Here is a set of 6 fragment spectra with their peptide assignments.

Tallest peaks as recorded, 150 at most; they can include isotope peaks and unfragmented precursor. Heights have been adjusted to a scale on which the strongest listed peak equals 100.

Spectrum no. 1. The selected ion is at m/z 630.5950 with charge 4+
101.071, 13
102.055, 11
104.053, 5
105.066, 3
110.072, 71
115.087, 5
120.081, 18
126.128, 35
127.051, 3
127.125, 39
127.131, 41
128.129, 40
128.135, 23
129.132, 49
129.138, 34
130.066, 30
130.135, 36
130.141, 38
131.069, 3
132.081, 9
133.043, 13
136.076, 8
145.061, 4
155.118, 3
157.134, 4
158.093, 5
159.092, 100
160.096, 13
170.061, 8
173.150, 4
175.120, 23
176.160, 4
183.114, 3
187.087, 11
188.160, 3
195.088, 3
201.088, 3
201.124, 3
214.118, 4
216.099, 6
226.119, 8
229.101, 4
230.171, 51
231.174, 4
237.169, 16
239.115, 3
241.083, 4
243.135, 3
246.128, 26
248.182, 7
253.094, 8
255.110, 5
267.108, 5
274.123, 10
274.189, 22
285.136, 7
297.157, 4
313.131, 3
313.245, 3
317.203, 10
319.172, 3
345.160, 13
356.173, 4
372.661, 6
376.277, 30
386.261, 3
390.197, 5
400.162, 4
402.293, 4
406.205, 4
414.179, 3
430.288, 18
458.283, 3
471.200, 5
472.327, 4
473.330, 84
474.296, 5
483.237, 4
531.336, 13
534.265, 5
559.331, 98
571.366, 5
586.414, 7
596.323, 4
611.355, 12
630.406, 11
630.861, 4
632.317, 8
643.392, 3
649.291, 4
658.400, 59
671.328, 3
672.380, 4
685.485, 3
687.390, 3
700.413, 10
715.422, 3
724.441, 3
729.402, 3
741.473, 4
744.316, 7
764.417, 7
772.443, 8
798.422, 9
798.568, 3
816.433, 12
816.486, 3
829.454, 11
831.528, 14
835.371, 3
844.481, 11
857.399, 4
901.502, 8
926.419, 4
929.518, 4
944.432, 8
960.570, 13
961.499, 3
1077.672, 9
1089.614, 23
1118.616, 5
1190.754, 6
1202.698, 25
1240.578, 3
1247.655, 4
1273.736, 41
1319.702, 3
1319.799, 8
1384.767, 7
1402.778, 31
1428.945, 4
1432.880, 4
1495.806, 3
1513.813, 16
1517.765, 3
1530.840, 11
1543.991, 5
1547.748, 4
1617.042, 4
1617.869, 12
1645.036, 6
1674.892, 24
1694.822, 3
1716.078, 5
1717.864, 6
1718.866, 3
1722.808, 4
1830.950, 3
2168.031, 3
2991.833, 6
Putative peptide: [TMT6plex]-SLEVWGSQEALEEAK[TMT6plex]EVR isolated at M+1
Reliability: 99%
Modified residues: a TMT 6/10/11-plex tag on the N-terminus and a TMT 6/10/11-plex tag on K15
Chemical formula: C105[13C]8H182N26[15N]2O36
Intensity explained: 57%
Backbone bonds with an ion: 15 of 17
Measured neutral mass: 2518.351 Da (M+1 peak)
Marked peaks: 175.120 = y1, 274.189 = y2, 831.528 = y5, 960.570 = y6, 1089.614 = y7, 1202.698 = y8, 1273.736 = y9, 1402.778 = y10, 1530.840 = y11, 1617.869 = y12, 1674.892 = y13, 317.203 = b1, 430.288 = b2, 559.331 = b3, 658.400 = b4, 844.481 = b5, 901.502 = b6, 158.093 = y1-NH3, 1384.767 = y10-H2O, 1513.813 = y11-NH3, 402.293 = a2, 531.336 = a3, 630.406 = a4, 816.486 = a5, 127.051 = internal GS-H2O, 145.061 = internal GS, 201.088 = internal EA, 216.099 = internal SQ, 243.135 = internal LE, 687.390 = internal EEAK[TMT6plex], 101.071 = Imm-Q, 102.055 = Imm-E, 159.092 = Imm-W, 230.171 = cleaved tag, 126.128 = reporter, 127.125 = reporter, 127.131 = reporter, 128.129 = reporter, 128.135 = reporter, 129.132 = reporter, 129.138 = reporter, 130.135 = reporter, 130.141 = reporter, 160.096 = Imm-W M+1, 231.174 = cleaved tag M+1

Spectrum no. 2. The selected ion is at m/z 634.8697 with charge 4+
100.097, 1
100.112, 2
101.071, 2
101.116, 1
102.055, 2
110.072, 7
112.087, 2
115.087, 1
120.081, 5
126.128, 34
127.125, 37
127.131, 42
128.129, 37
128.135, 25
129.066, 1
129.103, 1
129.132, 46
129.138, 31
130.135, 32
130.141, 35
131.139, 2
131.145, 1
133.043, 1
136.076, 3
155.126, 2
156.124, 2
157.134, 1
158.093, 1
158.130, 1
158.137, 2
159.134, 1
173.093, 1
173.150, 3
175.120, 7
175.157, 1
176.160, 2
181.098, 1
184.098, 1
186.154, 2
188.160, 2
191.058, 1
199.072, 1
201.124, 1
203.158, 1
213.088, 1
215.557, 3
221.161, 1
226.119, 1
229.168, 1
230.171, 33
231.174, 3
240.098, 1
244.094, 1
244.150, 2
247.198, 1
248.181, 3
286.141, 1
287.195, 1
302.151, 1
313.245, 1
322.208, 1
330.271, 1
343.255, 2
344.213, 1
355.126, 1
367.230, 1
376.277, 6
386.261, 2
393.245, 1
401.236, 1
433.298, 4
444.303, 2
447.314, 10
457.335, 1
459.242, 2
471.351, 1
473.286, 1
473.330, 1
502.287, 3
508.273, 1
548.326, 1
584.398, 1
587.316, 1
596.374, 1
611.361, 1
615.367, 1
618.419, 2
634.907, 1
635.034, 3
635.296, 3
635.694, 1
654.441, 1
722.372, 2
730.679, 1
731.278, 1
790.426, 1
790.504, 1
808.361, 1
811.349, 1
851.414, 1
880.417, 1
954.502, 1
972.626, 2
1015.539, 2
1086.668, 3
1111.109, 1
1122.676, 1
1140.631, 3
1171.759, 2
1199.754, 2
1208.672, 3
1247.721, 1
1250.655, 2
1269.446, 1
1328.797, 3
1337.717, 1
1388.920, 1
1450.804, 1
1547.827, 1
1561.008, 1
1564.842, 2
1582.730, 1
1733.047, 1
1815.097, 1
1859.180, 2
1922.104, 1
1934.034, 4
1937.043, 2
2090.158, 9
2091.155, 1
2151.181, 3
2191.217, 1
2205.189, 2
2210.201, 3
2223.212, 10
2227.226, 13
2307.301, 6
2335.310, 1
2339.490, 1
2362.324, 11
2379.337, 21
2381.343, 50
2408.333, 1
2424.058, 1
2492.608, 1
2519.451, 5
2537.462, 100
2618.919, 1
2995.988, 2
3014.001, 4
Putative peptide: [TMT6plex]-GNTLK[TMT6plex]NIEK[TMT6plex]EC[Carbamidomethyl]N[Deamidated]AK[TMT6plex]
Reliability: 90%
Modified residues: a TMT 6/10/11-plex tag on the N-terminus, a TMT 6/10/11-plex tag on K5, a TMT 6/10/11-plex tag on K9, carbamidomethylation on C11, deamidation on N12 and a TMT 6/10/11-plex tag on K14
Chemical formula: C98[13C]16H194N24[15N]4O33S
Intensity explained: 52%
Backbone bonds with an ion: 12 of 13
Measured neutral mass: 2535.450 Da
Marked peaks: 376.277 = y1, 447.314 = y2, 722.372 = y4, 851.414 = y5, 1208.672 = y6, 1337.717 = y7, 1450.804 = y8, 1564.842 = y9, 1922.104 = y10, 287.195 = b1, 401.236 = b2, 502.287 = b3, 615.367 = b4, 972.626 = b5, 1086.668 = b6, 1199.754 = b7, 1328.797 = b8, 1815.097 = b10, 2090.158 = b12, 1547.827 = y9-NH3, 1171.759 = a7, 102.055 = Imm-E, 133.043 = Imm-C(cam), 230.171 = cleaved tag, 126.128 = reporter, 127.125 = reporter, 127.131 = reporter, 128.129 = reporter, 128.135 = reporter, 129.132 = reporter, 129.138 = reporter, 130.135 = reporter, 130.141 = reporter, 131.139 = reporter, 131.145 = reporter, 231.174 = cleaved tag M+1, 2091.155 = b12 M+1

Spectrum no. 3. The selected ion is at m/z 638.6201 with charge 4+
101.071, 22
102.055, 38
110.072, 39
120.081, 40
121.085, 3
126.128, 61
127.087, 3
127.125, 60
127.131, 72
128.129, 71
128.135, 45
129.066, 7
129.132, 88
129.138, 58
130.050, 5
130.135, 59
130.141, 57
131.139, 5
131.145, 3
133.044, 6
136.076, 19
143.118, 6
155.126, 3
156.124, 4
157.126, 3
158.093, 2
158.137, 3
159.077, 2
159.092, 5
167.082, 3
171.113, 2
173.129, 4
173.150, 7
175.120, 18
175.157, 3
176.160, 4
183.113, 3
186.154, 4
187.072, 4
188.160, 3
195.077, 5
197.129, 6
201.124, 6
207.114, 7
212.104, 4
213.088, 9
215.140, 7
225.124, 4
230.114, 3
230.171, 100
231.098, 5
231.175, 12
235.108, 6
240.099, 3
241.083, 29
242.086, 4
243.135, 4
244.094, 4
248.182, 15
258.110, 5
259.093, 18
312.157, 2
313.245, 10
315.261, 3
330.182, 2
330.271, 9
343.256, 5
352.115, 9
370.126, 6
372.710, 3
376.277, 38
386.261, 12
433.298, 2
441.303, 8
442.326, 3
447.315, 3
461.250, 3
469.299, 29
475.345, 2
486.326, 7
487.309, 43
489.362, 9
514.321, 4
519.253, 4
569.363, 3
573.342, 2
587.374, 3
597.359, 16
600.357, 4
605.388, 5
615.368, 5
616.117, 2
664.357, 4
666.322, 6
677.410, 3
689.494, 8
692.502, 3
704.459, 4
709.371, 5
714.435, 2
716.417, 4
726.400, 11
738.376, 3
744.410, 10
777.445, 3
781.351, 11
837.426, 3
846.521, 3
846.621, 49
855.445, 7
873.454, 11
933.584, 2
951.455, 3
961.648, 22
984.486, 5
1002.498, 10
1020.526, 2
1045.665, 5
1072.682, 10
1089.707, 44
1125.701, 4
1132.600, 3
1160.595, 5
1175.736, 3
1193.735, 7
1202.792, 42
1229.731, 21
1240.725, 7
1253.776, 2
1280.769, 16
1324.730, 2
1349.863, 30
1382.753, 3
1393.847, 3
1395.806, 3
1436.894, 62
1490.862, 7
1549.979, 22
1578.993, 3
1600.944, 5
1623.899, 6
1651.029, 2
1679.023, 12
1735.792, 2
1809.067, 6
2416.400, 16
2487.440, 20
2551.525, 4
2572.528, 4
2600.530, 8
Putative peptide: EK[TMT6plex]QEEELSFLQDK[TMT6plex]LK[TMT6plex]
Reliability: 99%
Modified residues: a TMT 6/10/11-plex tag on K2, a TMT 6/10/11-plex tag on K13 and a TMT 6/10/11-plex tag on K15
Chemical formula: C106[13C]12H194N23[15N]3O35
Intensity explained: 73%
Backbone bonds with an ion: 13 of 14
Measured neutral mass: 2550.451 Da
Marked peaks: 376.277 = y1, 489.362 = y2, 846.621 = y3, 961.648 = y4, 1089.707 = y5, 1202.792 = y6, 1349.863 = y7, 1436.894 = y8, 1549.979 = y9, 1679.023 = y10, 487.309 = b2, 615.368 = b3, 744.410 = b4, 372.710 = b4(2+), 873.454 = b5, 1002.498 = b6, 1072.682 = y5-NH3, 469.299 = b2-H2O, 597.359 = b3-H2O, 726.400 = b4-H2O, 855.445 = b5-H2O, 984.486 = b6-H2O, 102.055 = a1, 587.374 = a3, 716.417 = a4, 173.129 = internal LS-CO, 183.113 = internal LS-H2O, 201.124 = internal LS, 207.114 = internal SF-CO, 215.140 = internal EL-CO, 225.124 = internal EL-H2O, 230.114 = internal QE-CO, 231.098 = internal EE-CO, 235.108 = internal SF, 240.099 = internal QE-H2O, 241.083 = internal EE-H2O, 243.135 = internal EL, 244.094 = internal QD, 258.110 = internal QE, 259.093 = internal EE, 486.326 = internal K[TMT6plex]Q, 714.435 = internal LQDK[TMT6plex], 101.071 = Imm-Q, 120.081 = Imm-F, 230.171 = cleaved tag, 126.128 = reporter, 127.125 = reporter, 127.131 = reporter, 128.129 = reporter, 128.135 = reporter, 129.132 = reporter, 129.138 = reporter, 130.135 = reporter, 130.141 = reporter, 131.139 = reporter, 131.145 = reporter, 121.085 = Imm-F M+1, 231.175 = cleaved tag M+1, 242.086 = internal EE-H2O M+1

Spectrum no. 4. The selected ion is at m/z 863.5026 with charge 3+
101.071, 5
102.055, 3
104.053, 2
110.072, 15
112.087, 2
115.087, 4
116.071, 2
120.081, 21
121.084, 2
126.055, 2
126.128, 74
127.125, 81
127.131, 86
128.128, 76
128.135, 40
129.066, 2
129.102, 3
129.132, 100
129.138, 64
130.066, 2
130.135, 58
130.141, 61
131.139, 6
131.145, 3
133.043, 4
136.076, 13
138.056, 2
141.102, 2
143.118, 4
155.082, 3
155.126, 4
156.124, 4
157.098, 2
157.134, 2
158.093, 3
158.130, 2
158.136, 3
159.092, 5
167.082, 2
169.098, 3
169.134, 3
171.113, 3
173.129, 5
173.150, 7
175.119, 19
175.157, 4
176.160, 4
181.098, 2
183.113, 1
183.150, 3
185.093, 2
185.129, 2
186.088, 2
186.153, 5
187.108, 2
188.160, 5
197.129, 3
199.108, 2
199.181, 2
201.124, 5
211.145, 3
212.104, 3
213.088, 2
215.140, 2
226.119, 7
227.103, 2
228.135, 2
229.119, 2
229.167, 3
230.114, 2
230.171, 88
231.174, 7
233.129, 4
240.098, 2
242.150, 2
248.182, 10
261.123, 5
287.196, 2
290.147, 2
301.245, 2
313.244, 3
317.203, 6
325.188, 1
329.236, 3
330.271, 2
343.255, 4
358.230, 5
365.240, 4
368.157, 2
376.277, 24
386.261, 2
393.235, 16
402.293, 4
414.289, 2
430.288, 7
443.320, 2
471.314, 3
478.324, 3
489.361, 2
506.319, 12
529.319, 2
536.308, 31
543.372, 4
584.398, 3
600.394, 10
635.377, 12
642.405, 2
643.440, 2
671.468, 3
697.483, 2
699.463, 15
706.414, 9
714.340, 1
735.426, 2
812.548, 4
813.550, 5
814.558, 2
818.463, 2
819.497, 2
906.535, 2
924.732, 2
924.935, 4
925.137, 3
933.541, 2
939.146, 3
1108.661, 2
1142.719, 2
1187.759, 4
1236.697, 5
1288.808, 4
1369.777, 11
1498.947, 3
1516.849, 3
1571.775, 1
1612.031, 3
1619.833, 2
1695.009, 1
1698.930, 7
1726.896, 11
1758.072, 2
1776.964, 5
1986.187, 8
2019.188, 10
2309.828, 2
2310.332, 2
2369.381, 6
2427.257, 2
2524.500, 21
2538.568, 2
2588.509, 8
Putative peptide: [TMT6plex]-SIIGVIPYFPYSK[TMT6plex]QC[Carbamidomethyl]K[TMT6plex] isolated at M+1
Reliability: 98%
Modified residues: a TMT 6/10/11-plex tag on the N-terminus, a TMT 6/10/11-plex tag on K13, carbamidomethylation on C15 and a TMT 6/10/11-plex tag on K16
Chemical formula: C114[13C]12H198N23[15N]3O29S
Intensity explained: 67%
Backbone bonds with an ion: 9 of 15
Measured neutral mass: 2587.486 Da (M+1 peak)
Marked peaks: 376.277 = y1, 536.308 = y2, 1108.661 = y5, 317.203 = b1, 430.288 = b2, 543.372 = b3, 600.394 = b4, 699.463 = b5, 812.548 = b6, 402.293 = a2, 671.468 = a5, 101.071 = Imm-Q, 120.081 = Imm-F, 133.043 = Imm-C(cam), 136.076 = Imm-Y, 230.171 = cleaved tag, 126.128 = reporter, 127.125 = reporter, 127.131 = reporter, 128.128 = reporter, 128.135 = reporter, 129.132 = reporter, 129.138 = reporter, 130.135 = reporter, 130.141 = reporter, 131.139 = reporter, 131.145 = reporter, 121.084 = Imm-F M+1, 231.174 = cleaved tag M+1, 813.550 = b6 M+1, 814.558 = b6 M+2

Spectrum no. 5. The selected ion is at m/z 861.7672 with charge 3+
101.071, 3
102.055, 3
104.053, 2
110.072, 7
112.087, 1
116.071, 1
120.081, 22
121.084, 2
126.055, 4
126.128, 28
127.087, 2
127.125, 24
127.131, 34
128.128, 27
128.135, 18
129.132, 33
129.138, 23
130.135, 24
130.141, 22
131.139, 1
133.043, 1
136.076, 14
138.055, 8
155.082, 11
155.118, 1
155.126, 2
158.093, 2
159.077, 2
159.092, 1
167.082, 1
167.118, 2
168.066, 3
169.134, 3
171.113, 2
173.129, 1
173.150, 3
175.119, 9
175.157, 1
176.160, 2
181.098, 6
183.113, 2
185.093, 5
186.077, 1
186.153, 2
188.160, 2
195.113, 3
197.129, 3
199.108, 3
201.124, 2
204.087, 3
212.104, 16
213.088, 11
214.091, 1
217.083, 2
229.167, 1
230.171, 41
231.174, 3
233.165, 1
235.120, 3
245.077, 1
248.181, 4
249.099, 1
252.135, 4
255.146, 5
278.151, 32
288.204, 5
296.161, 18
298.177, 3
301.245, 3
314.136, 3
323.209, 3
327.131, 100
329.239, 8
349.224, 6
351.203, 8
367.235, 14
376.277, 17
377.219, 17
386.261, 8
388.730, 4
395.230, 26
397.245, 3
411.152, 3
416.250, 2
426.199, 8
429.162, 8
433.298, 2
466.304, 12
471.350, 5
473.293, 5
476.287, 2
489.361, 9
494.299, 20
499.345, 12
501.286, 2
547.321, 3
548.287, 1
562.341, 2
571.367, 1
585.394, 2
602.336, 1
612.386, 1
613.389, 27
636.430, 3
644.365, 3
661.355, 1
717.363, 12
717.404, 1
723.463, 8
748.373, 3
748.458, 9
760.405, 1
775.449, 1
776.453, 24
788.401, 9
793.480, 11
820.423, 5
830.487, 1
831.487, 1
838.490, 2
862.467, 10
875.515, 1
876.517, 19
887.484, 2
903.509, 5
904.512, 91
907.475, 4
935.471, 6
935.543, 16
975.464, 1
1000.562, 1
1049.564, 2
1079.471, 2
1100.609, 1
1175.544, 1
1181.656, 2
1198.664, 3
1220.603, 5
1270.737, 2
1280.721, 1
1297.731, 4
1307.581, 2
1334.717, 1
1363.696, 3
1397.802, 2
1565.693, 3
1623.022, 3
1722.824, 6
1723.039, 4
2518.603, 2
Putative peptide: K[TMT6plex]DEDAFLGDPDTDPDSFLK[TMT6plex]
Reliability: 90%
Modified residues: a TMT 6/10/11-plex tag on K1 and a TMT 6/10/11-plex tag on K19
Chemical formula: C109[13C]8H177N23[15N]2O40
Intensity explained: 35%
Backbone bonds with an ion: 12 of 18
Measured neutral mass: 2582.280 Da
Marked peaks: 376.277 = y1, 489.361 = y2, 636.430 = y3, 723.463 = y4, 838.490 = y5, 935.543 = y6, 1363.696 = y10, 473.293 = b2, 602.336 = b3, 717.363 = b4, 788.401 = b5, 935.471 = b6, 1220.603 = b9, 471.350 = y2-H2O, 760.405 = a5, 907.475 = a6, 102.055 = Imm-E, 120.081 = Imm-F, 230.171 = cleaved tag, 126.128 = reporter, 127.125 = reporter, 127.131 = reporter, 128.128 = reporter, 128.135 = reporter, 129.132 = reporter, 129.138 = reporter, 130.135 = reporter, 130.141 = reporter, 131.139 = reporter, 121.084 = Imm-F M+1, 231.174 = cleaved tag M+1

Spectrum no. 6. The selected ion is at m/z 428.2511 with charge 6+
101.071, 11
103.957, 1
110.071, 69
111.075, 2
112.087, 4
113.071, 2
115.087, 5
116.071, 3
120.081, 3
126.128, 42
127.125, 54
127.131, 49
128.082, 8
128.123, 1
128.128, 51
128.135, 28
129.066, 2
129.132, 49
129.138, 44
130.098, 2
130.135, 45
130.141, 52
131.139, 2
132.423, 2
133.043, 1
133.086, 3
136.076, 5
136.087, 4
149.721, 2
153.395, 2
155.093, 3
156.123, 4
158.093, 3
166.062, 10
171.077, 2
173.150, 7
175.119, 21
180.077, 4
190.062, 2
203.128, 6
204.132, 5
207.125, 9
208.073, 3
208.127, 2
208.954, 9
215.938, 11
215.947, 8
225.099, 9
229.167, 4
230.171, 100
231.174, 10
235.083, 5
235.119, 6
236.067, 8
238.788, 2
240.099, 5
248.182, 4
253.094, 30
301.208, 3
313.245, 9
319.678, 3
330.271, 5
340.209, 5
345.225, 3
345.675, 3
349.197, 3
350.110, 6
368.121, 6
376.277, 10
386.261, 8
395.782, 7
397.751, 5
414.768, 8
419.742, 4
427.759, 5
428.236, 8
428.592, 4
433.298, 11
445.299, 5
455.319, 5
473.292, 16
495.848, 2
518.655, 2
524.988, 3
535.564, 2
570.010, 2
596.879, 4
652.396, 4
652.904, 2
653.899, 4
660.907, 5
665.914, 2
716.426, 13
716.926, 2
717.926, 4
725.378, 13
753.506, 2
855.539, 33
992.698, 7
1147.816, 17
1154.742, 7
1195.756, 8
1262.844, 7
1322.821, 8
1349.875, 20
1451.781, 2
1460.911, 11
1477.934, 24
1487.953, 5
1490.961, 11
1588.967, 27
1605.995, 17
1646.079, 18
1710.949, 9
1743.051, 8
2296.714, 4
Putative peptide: DHDK[TMT6plex]PHQQSDK[TMT6plex]K[TMT6plex]GK[TMT6plex]
Reliability: 99%
Modified residues: a TMT 6/10/11-plex tag on K4, a TMT 6/10/11-plex tag on K11, a TMT 6/10/11-plex tag on K12 and a TMT 6/10/11-plex tag on K14
Chemical formula: C100[13C]16H190N28[15N]4O32
Intensity explained: 65%
Backbone bonds with an ion: 12 of 13
Measured neutral mass: 2563.463 Da
Marked peaks: 376.277 = y1, 433.298 = y2, 395.782 = y3(2+), 1147.816 = y4, 1262.844 = y5, 1349.875 = y6, 1477.934 = y7, 1605.995 = y8, 1743.051 = y9, 253.094 = b2, 368.121 = b3, 725.378 = b4, 1460.911 = y7-NH3, 1588.967 = y8-NH3, 235.083 = b2-H2O, 350.110 = b3-H2O, 225.099 = a2, 101.071 = Imm-Q, 110.071 = Imm-H, 230.171 = cleaved tag, 126.128 = reporter, 127.125 = reporter, 127.131 = reporter, 128.123 = reporter, 128.128 = reporter, 128.135 = reporter, 129.132 = reporter, 129.138 = reporter, 130.135 = reporter, 130.141 = reporter, 131.139 = reporter, 111.075 = Imm-H M+1, 231.174 = cleaved tag M+1

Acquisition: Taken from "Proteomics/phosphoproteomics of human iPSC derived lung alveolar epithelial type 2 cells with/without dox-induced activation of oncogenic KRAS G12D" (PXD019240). Sampled organism(s): Homo sapiens. Protease: trypsin. The spectra were recorded on Q Exactive HF-X. Fragments with a clear isotope pattern were recalculated as singly charged ions.